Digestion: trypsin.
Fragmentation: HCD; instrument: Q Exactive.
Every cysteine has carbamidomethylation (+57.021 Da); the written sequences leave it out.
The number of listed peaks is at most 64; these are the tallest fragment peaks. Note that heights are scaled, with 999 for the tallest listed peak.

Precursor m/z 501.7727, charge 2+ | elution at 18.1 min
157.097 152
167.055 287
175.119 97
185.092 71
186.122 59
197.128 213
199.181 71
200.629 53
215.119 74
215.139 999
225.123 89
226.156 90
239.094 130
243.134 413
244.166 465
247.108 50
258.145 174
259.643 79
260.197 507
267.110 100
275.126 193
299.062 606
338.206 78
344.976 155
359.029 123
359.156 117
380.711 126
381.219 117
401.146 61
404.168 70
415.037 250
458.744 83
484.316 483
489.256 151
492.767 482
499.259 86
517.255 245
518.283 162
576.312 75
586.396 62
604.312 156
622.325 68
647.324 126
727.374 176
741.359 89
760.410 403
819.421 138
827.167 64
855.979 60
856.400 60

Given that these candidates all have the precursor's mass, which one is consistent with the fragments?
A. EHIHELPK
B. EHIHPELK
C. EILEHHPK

Candidate C. Per candidate, the matched b and y ions number 3 for A, 3 for B and 9 for C.

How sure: 99%
Fragment matches: a2 (215.139); b2-H2O (225.123); y2-H2O (226.156); b2 (243.134); y2 (244.166); y4(2+) (259.643); EH internal (267.110); HH internal (275.126); b3-H2O (338.206); y6(2+) (380.711); y3 (381.219); EHH internal (404.168); precursor-H2O(2+) (492.767); LEHH internal (517.255); y4 (518.283); b5-H2O (604.312); b5 (622.325); y5 (647.324); b6-H2O (741.359); y6 (760.410)